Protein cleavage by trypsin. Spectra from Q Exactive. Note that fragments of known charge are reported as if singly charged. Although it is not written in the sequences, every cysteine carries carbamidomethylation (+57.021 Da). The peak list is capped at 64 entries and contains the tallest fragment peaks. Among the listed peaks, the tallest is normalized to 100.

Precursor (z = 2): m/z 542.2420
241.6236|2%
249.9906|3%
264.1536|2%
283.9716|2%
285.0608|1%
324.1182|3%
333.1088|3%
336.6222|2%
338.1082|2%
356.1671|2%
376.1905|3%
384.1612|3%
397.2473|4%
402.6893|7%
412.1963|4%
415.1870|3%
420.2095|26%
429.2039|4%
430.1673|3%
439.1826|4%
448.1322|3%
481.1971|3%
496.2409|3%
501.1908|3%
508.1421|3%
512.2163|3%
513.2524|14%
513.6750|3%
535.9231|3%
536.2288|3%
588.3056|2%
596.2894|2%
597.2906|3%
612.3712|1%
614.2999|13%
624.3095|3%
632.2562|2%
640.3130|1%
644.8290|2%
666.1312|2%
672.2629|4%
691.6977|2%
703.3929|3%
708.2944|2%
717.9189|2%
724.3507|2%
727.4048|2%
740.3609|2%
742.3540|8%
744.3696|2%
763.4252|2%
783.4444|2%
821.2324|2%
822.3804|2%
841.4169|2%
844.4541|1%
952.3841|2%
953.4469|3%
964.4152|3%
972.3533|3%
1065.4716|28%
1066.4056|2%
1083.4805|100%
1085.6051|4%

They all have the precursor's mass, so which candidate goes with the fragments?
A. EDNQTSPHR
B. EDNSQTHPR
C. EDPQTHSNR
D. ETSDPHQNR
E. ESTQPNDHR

C. b and y ions with a match: 1 for A, 1 for B, 6 for C, 0 for D and 0 for E.

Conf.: near certain
Fragment ions: 324.12 b3-H2O, 376.19 y3, 420.21 y7++, 513.25 y4, 596.29 y5-H2O, 614.30 y5, 708.29 b6, 724.35 y6-H2O, 742.35 y6, 822.38 y7-NH3, 1083.48 precursor